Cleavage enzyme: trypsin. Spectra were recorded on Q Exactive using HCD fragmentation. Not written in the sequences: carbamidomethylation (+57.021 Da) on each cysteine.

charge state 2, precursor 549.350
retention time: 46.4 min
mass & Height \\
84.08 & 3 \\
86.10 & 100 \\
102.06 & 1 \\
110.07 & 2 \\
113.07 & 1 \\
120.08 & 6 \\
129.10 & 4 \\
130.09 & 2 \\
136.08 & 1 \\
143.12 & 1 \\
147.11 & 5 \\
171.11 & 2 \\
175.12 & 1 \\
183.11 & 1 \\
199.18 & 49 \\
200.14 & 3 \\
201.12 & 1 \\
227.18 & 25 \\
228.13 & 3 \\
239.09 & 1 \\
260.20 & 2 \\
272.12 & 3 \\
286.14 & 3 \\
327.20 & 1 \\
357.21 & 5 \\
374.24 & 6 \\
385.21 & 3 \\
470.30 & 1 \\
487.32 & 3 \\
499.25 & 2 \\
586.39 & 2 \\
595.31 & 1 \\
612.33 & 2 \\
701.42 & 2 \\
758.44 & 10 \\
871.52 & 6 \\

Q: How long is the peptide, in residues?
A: It contains 10 residues.

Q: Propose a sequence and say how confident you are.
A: LLIGDVINIK
Estimated probability: 99%

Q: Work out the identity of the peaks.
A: [(84.08, "immonium K-NH3"), (86.10, "immonium L/I"), (129.10, "y1-H2O"), (130.09, "y1-NH3"), (143.12, "int(IG-CO)"), (147.11, "y1"), (171.11, "int(IG)"), (199.18, "a2"), (200.14, "int(IN-CO)"), (227.18, "b2"), (228.13, "int(IN)"), (260.20, "y2"), (272.12, "int(GDV)"), (286.14, "int(IGD)"), (327.20, "int(VIN)"), (357.21, "y3-NH3"), (374.24, "y3"), (385.21, "int(IGDV)"), (470.30, "y4-NH3"), (487.32, "y4"), (586.39, "y5"), (701.42, "y6"), (758.44, "y7"), (871.52, "y8")]

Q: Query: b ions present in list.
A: b2.

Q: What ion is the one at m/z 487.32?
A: m/z 487.32 is assigned as y4, that is, the last 4 residues (INIK), charge 1+.

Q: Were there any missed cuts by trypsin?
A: The peptide contains none.

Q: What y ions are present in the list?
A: y1, y2, y3, y4, y5, y6, y7 and y8.